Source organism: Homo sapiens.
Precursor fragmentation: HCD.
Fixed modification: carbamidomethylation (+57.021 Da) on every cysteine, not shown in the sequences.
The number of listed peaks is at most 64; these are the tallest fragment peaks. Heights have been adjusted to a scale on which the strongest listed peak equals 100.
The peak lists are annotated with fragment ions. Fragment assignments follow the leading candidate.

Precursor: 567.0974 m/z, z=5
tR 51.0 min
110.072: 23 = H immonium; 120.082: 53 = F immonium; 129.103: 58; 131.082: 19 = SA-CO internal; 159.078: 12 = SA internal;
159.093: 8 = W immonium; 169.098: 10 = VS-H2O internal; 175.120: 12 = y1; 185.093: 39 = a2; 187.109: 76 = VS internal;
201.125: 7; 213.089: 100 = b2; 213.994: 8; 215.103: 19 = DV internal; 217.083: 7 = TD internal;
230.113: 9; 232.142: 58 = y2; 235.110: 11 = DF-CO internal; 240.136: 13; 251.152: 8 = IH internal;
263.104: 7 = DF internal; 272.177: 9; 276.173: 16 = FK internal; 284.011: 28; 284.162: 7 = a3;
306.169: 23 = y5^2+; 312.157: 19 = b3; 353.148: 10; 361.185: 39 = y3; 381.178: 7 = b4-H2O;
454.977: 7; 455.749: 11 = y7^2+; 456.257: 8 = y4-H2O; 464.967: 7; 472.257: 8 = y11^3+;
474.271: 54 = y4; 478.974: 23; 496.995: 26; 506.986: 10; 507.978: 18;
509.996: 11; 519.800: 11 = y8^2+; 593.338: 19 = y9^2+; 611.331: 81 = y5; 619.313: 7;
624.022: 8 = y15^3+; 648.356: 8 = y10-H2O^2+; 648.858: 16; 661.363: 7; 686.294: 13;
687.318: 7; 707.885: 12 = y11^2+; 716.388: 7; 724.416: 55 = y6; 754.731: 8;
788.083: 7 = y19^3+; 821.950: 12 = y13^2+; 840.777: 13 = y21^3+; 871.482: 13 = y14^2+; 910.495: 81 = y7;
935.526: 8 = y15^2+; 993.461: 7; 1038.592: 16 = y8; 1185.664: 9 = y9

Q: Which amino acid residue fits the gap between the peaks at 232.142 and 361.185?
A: gap=129.043; residue=glutamate (E); residue mass=129.043

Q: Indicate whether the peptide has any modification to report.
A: Negative.

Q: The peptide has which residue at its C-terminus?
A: Residue: arginine (R).

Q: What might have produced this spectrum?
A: PDVSATDFEKVDLTQFKWIHIEGR (prob. 99%)

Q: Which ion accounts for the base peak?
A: The signal at m/z 213.089 corresponds to b2, namely the first 2 residues (PD), charge 1+.

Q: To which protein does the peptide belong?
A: Ketohexokinase (KHK, P50053), residues 118 to 141.

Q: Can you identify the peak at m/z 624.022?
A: m/z 624.022 is labelled y15^3+, which refers to the last 15 residues (KVDLTQFKWIHIEGR), charge 3+.

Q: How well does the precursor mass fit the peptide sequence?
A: m/z (calc) = 567.0931; error = +7.6 ppm.